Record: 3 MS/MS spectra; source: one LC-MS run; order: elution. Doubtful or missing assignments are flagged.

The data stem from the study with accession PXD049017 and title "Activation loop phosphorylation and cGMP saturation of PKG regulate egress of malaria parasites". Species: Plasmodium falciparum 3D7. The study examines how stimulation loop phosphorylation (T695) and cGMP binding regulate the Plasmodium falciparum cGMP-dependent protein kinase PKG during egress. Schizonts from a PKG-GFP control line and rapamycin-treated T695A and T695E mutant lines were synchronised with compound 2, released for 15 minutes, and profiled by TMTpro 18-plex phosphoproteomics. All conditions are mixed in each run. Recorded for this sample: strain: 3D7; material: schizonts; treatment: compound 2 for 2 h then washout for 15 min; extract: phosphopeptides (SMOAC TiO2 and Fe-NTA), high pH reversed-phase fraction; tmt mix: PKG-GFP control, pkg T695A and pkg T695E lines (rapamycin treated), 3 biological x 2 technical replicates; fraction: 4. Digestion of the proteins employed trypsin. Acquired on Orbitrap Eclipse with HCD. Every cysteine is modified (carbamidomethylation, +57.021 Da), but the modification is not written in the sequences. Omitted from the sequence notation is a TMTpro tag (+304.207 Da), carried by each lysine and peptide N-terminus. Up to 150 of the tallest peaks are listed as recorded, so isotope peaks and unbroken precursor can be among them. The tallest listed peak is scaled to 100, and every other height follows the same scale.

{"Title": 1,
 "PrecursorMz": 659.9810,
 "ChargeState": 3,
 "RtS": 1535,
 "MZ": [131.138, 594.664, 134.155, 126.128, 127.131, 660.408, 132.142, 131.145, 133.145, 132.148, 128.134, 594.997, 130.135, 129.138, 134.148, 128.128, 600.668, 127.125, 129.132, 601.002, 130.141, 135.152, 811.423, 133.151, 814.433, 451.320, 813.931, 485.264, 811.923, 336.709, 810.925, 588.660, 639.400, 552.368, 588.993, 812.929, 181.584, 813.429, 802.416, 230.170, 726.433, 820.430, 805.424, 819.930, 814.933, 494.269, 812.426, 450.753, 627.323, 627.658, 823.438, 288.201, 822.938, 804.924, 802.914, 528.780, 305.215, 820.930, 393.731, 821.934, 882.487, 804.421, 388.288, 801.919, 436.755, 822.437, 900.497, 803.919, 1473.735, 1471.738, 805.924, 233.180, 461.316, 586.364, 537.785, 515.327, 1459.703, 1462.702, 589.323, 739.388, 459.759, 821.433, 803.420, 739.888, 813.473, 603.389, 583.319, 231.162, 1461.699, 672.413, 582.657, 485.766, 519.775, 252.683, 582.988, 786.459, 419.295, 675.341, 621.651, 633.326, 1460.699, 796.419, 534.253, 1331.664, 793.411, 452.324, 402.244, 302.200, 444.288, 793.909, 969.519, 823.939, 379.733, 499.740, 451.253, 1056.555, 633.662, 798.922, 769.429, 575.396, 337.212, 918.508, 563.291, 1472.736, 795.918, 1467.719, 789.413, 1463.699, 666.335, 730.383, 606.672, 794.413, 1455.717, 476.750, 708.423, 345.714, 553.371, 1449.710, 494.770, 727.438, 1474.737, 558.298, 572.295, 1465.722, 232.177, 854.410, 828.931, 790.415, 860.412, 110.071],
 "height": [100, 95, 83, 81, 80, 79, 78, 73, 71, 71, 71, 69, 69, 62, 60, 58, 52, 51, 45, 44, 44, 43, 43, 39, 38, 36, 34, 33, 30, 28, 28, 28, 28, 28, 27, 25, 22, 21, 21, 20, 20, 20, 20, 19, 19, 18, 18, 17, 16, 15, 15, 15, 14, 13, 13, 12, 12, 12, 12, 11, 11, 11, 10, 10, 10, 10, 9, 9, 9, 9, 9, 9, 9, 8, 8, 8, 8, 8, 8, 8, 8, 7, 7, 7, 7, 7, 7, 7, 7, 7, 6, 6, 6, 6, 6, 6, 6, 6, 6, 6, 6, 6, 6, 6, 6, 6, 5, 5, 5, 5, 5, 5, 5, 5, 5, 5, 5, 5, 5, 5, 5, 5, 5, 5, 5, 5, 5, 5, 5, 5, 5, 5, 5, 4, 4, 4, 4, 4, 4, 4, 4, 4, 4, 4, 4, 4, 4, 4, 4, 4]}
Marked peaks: 451.320 = y1; 552.368 = y2; 639.400 = y3; 726.433 = y4; 461.316 = b1; 231.162 = b1^2; 603.389 = b3; 302.200 = b3^2; 499.740 = b6^2; 708.423 = y4-H2O; 882.487 = y6-H3PO4; 515.327 = b2-NH3; 586.364 = b3-NH3; 672.413 = b4-H3PO4; 336.709 = b4-H3PO4^2; 786.459 = b5-H3PO4; 393.731 = b5-H3PO4^2; 900.497 = b6-H3PO4; 450.753 = b6-H3PO4^2; 534.253 = b7-H3PO4^2; 575.396 = a3; 627.323 = prec-H3PO4^3; 305.215 = intact tag; 126.128 = reporter; 127.125 = reporter; 127.131 = reporter; 128.128 = reporter; 128.134 = reporter; 129.132 = reporter; 129.138 = reporter; 130.135 = reporter; 130.141 = reporter; 131.138 = reporter; 131.145 = reporter; 132.142 = reporter; 132.148 = reporter; 133.145 = reporter; 133.151 = reporter; 134.148 = reporter; 134.155 = reporter; 135.152 = reporter; 337.212 = b4-H3PO4^2 iso1; 451.253 = b6-H3PO4^2 iso1; 452.324 = y1 iso1; 553.371 = y2 iso1; 627.658 = prec-H3PO4^3 iso1; 727.438 = y4 iso1
Assignment: RAAS(ph)NNS(ph)SSSTK
Assignment confidence: 50%
Other contenders: RAAS(ph)NNSS(ph)SSTK (35%); RAAS(ph)NNSSS(ph)STK (10%)

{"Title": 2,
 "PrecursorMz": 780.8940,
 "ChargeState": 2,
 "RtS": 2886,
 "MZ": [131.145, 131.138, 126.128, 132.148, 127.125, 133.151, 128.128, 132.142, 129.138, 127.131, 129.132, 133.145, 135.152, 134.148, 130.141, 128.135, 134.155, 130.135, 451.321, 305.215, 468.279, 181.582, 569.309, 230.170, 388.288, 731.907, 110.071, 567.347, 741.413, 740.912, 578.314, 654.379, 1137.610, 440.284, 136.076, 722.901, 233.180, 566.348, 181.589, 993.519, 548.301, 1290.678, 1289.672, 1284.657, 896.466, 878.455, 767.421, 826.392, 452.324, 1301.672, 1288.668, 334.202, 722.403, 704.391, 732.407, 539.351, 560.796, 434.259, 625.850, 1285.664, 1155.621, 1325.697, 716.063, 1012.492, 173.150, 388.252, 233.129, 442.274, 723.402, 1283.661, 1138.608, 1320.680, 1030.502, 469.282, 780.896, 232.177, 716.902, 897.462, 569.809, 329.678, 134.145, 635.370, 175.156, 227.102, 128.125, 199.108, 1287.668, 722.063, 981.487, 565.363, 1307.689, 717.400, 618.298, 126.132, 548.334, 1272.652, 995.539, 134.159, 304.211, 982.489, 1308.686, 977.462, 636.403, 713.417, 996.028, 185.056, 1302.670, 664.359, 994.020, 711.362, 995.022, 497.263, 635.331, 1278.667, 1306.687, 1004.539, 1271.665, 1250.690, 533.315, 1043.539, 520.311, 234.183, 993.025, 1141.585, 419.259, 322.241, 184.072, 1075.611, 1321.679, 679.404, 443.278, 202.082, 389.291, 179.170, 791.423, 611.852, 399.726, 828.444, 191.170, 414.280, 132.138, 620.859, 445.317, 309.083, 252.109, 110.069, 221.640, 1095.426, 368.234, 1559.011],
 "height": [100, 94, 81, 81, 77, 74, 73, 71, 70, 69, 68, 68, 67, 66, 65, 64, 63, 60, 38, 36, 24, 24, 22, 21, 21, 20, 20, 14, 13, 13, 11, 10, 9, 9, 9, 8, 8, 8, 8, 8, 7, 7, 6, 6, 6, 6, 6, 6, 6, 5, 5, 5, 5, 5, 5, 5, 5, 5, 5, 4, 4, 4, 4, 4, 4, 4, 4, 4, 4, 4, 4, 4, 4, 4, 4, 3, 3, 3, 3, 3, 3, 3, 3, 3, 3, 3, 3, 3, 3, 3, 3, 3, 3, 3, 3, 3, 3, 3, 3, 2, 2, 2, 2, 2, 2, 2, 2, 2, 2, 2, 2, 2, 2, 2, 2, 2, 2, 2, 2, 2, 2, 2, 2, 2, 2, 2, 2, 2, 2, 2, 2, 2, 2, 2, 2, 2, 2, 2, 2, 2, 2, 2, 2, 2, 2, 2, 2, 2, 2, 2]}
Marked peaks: 451.321 = y1; 566.348 = y2; 468.279 = b1; 567.347 = b2; 654.379 = b3; 741.413 = b4; 828.444 = b5; 548.334 = y2-H2O; 635.370 = y3-H3PO4; 722.403 = y4-H3PO4; 896.466 = y6-H3PO4; 995.539 = y7-H3PO4; 1012.492 = b7-H3PO4; 440.284 = a1; 539.351 = a2; 713.417 = a4; 731.907 = prec-H3PO4^2; 780.896 = prec^2; 136.076 = Y immonium; 305.215 = intact tag; 126.128 = reporter; 126.132 = reporter; 127.125 = reporter; 127.131 = reporter; 128.125 = reporter; 128.128 = reporter; 128.135 = reporter; 129.132 = reporter; 129.138 = reporter; 130.135 = reporter; 130.141 = reporter; 131.138 = reporter; 131.145 = reporter; 132.138 = reporter; 132.142 = reporter; 132.148 = reporter; 133.145 = reporter; 133.151 = reporter; 134.145 = reporter; 134.148 = reporter; 134.155 = reporter; 134.159 = reporter; 135.152 = reporter; 452.324 = y1 iso1; 469.282 = b1 iso1; 723.402 = y4-H3PO4 iso1; 732.407 = prec-H3PO4^2 iso1; 897.462 = y6-H3PO4 iso1
Assignment: YVSSSS(ph)DK
Assignment confidence: 95%
Mass error: +0.3 ppm

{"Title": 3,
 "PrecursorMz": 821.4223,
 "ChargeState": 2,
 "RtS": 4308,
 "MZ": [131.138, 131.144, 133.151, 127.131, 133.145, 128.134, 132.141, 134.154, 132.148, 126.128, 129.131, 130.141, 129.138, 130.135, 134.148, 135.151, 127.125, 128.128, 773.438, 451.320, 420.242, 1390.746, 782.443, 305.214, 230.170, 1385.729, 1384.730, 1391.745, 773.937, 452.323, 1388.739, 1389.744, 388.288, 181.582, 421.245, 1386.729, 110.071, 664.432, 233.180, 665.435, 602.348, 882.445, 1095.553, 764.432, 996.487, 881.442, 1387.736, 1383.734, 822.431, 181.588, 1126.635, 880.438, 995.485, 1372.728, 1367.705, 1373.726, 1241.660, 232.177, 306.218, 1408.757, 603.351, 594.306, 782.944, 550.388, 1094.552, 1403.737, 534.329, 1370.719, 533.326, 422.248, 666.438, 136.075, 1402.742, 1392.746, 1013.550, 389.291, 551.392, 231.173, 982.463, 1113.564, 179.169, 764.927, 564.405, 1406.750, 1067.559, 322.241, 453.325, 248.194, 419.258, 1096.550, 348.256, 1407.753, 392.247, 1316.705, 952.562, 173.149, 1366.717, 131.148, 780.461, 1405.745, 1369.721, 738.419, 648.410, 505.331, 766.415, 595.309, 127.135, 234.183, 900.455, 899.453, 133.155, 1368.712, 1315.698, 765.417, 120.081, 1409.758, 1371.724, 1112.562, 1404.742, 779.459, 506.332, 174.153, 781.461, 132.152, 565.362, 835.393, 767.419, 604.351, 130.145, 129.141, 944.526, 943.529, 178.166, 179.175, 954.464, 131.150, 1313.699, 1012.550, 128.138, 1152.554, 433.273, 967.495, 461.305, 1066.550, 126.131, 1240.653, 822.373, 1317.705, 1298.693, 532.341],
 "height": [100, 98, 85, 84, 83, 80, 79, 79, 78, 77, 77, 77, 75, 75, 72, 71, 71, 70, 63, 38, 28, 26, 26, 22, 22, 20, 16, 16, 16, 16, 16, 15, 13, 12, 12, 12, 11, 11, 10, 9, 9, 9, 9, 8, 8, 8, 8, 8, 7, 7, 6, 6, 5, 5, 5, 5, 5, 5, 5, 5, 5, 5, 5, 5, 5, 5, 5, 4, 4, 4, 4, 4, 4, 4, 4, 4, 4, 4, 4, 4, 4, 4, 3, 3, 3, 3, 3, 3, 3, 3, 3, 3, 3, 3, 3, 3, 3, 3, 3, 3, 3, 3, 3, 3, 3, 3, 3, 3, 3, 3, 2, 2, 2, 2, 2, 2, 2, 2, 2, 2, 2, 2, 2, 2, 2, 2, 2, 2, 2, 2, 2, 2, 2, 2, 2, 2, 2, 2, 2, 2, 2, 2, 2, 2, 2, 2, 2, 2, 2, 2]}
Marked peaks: 451.320 = y1; 550.388 = y2; 664.432 = y3; 779.459 = y4; 420.242 = b1; 533.326 = b2; 602.348 = b3-H3PO4; 765.417 = b4-H3PO4; 880.438 = b5-H3PO4; 392.247 = a1; 505.331 = a2; 136.075 = Y immonium; 305.214 = intact tag; 126.128 = reporter; 126.131 = reporter; 127.125 = reporter; 127.131 = reporter; 127.135 = reporter; 128.128 = reporter; 128.134 = reporter; 128.138 = reporter; 129.131 = reporter; 129.138 = reporter; 129.141 = reporter; 130.135 = reporter; 130.141 = reporter; 130.145 = reporter; 131.138 = reporter; 131.144 = reporter; 131.148 = reporter; 131.150 = reporter; 132.141 = reporter; 132.148 = reporter; 132.152 = reporter; 133.145 = reporter; 133.151 = reporter; 133.155 = reporter; 134.148 = reporter; 134.154 = reporter; 135.151 = reporter; 306.218 = intact tag iso1; 421.245 = b1 iso1; 422.248 = b1 iso2; 452.323 = y1 iso1; 453.325 = y1 iso2; 603.351 = b3-H3PO4 iso1; 604.351 = b3-H3PO4 iso2; 665.435 = y3 iso1; 666.438 = y3 iso2
Assignment: DIS(ph)YDNVK
Assignment confidence: 99%
Mass error: -0.5 ppm